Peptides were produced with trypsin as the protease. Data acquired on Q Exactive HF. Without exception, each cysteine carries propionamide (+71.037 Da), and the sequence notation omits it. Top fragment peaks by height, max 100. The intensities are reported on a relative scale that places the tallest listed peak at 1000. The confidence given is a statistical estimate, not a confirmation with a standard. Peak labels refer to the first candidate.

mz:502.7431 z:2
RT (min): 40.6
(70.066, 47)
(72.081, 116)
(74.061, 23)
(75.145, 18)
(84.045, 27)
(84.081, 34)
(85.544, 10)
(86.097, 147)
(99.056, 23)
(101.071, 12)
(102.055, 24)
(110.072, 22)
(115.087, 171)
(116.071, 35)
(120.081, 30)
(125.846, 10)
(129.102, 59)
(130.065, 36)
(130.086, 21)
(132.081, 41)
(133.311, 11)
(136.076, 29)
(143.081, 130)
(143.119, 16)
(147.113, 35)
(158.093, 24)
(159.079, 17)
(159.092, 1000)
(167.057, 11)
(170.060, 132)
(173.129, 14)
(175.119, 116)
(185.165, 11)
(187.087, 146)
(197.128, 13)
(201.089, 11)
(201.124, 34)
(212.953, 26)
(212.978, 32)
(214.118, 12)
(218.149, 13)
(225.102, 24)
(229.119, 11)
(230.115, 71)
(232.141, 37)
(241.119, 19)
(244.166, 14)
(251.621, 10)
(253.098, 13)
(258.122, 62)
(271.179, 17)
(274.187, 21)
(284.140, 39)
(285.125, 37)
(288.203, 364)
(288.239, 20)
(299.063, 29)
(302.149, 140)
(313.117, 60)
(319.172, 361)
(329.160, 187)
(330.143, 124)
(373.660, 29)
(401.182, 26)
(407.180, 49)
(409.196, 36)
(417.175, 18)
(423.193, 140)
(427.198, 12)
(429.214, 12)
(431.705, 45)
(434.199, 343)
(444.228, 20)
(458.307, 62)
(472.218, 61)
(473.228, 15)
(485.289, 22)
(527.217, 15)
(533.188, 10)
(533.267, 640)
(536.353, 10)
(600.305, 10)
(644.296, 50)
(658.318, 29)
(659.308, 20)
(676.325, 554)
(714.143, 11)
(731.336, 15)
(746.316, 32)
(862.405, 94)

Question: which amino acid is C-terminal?
R, that is, arginine.

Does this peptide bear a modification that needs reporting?
Yes, the following: methylation on E4.

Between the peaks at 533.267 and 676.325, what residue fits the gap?
The difference is 143.058, which corresponds to glutamate (E) with methylation, residue mass 143.058.

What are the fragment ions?
175.119: y1 +R; 232.141: y2 +G; 319.172: y3 +S; 434.199: y4 +D; 533.267: y5 +V; 676.325: y6 +E[Methyl]; 862.405: y7 +W; 431.705: y7++; 143.081: b2 +AA; 329.160: b3 +W; 472.218: b4 +E[Methyl]; 158.093: y1-NH3; 302.149: y3-NH3; 417.175: y4-NH3; 658.318: y6-H2O; 423.193: y7-NH3++; 115.087: a2; 258.122: int(AW); 330.143: int(WE[Methyl]); 401.182: int(AWE[Methyl]); 429.214: int(WE[Methyl]V); 72.081: V immonium; 159.092: W immonium

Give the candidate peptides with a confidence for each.
AAWE[Methyl]VDSGR
Certainty: 0.90

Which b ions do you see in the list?
b2, b3 and b4.

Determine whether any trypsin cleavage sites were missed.
Zero missed sites.